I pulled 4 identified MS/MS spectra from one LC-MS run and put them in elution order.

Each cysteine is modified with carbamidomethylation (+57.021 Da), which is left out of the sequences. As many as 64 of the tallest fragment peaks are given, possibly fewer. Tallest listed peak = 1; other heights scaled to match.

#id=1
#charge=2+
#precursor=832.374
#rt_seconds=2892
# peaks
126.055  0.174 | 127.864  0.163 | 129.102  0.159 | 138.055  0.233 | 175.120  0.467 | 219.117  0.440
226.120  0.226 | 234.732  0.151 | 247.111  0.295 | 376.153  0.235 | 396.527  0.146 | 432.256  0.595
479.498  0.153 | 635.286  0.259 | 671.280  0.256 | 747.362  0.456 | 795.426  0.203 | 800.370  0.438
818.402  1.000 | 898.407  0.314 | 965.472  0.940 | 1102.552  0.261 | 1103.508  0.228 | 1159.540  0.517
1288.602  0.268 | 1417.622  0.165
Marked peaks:
  175.120 y1
  219.117 a2
  247.111 b2
  376.153 b3
  432.256 y4
  747.362 y7
  800.370 prec-CH4SO++
  818.402 y8
  965.472 y9
  1159.540 y11
  1288.602 y12
  1417.622 y13
Proposed sequence: M(ox)VEEGHFAAEDVASR
Confidence: high
Not ruled out: none close
PTMs: oxidation on M1; Matched intensity: 67%; Protein's organism: Homo sapiens; Residues whose order the peaks leave open: M1-V2, G5-H6, A9-D11, V12-S14

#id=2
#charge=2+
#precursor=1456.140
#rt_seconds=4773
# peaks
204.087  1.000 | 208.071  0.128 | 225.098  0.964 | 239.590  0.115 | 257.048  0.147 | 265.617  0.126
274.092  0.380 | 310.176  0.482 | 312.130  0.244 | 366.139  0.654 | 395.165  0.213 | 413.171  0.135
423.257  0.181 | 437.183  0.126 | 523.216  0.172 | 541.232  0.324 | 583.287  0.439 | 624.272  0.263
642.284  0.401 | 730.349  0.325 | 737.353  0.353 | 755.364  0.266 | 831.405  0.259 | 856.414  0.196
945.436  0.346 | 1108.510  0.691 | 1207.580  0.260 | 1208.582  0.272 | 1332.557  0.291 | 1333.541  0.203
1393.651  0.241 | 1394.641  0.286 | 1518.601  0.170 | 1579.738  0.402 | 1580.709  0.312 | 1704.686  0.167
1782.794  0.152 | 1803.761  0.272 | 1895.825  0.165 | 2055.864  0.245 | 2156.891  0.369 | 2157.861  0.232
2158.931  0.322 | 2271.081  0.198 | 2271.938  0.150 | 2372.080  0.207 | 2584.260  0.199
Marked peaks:
  225.098 b2
  310.176 y2
  312.130 b3
  395.165 b4-H2O
  413.171 b4
  423.257 y3
  437.183 int. CIY
  523.216 b5-H2O
  541.232 b5
  583.287 y4
  624.272 b6-H2O
  642.284 b6
  730.349 y5
  737.353 b7-H2O
  755.364 b7
  831.405 y6
  856.414 b8
  945.436 y7
  1108.510 y8
  1207.580 y9
  1208.582 y9 M+1
  1332.557 b12
  1393.651 y10
  1518.601 b14
  1579.738 y12
  1704.686 b15
  1803.761 b16
  1895.825 y15
  2055.864 y16
  2156.891 y17
Proposed sequence: SHSTQTLTCNSDGEWVYNTFCIYK
Confidence: high
Not ruled out: none close
PTMs: only the fixed ones; Matched intensity: 66%; Protein's organism: Homo sapiens; Residues whose order the peaks leave open: S1-H2, N10-D12, G13-E14, Y23-K24

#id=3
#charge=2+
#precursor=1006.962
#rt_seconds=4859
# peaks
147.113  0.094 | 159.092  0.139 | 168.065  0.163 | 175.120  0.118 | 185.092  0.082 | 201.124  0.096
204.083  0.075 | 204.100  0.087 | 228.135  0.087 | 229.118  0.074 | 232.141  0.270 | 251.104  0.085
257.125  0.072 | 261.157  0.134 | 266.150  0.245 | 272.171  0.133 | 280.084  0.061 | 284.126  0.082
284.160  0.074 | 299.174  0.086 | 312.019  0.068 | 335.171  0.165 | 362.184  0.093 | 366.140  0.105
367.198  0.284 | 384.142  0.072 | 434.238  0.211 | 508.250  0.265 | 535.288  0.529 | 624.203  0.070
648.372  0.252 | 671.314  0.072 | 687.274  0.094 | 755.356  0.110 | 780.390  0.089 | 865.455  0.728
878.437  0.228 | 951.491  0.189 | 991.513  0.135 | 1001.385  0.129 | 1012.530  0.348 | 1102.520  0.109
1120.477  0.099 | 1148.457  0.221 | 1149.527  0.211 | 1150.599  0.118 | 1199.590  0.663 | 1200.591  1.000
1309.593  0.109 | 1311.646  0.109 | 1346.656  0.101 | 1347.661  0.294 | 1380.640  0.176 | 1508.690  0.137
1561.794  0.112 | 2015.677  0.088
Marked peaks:
  175.120 y1
  232.141 y2
  508.250 y4
  687.274 b8-NH3
  865.455 y7
  1001.385 b10
  1012.530 y8
  1148.457 b11
  1309.593 y10
  1380.640 y11
  1508.690 y13
Proposed sequence: FGNADGAACHFPFIFEGR
Confidence: fairly high
Not ruled out: none close
PTMs: only the fixed ones; Matched intensity: 26%; Protein's organism: Homo sapiens; Residues whose order the peaks leave open: F1-D5, G6-A7, C9-H10, P12-I14, F15-E16

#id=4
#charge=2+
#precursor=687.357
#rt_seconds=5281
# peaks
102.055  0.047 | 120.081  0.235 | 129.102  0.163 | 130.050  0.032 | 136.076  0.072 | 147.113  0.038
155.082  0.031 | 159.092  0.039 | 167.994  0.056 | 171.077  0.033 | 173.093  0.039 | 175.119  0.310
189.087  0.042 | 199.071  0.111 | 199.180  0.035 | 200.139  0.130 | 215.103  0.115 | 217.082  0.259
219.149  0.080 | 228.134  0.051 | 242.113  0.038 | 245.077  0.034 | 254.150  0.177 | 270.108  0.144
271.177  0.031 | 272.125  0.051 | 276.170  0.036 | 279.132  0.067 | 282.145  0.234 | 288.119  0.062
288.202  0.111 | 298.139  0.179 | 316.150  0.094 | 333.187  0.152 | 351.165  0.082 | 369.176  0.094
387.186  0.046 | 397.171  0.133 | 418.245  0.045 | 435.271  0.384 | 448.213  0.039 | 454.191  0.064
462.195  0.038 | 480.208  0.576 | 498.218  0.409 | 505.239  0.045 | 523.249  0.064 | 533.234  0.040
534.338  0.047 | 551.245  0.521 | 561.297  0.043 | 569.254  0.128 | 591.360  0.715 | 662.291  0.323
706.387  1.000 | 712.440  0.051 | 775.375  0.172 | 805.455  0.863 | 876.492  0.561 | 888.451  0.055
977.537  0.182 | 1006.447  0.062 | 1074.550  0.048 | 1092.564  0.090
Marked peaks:
  120.081 imm. F
  155.082 a2
  173.093 int. TA
  175.119 y1
  189.087 int. DT-CO
  199.071 int. DT-H2O
  215.103 int. VD
  217.082 int. DT
  254.150 a3
  270.108 int. DTA-H2O
  271.177 y2-NH3
  272.125 int. VDG
  282.145 b3
  288.119 int. DTA
  288.202 y2
  298.139 int. VDT-H2O
  316.150 int. VDT
  369.176 a4
  387.186 int. AVDT
  397.171 b4
  418.245 y3-NH3
  435.271 y3
  480.208 b5-H2O
  498.218 b5
  534.338 y4
  551.245 b6-H2O
  569.254 b6
  591.360 y5
  706.387 y6
  805.455 y7
  876.492 y8
  977.537 y9
  1074.550 y10-H2O
  1092.564 y10
Proposed sequence: (pyro)-QAVDTAVDGVFIR
Confidence: high
Not ruled out: none close
PTMs: cyclisation to pyroglutamate on the N-terminus; Matched intensity: 79%; Protein's organism: Homo sapiens; Residues whose order the peaks leave open: Q1-V3

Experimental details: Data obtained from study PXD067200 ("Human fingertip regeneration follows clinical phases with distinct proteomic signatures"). Sample organism: Homo sapiens. Recorded for this sample: material: wound fluid; clinical group: fingertip amputation wound; treatment: silicone finger cap. Digestion of the proteins employed trypsin. Data acquired on Q Exactive HF.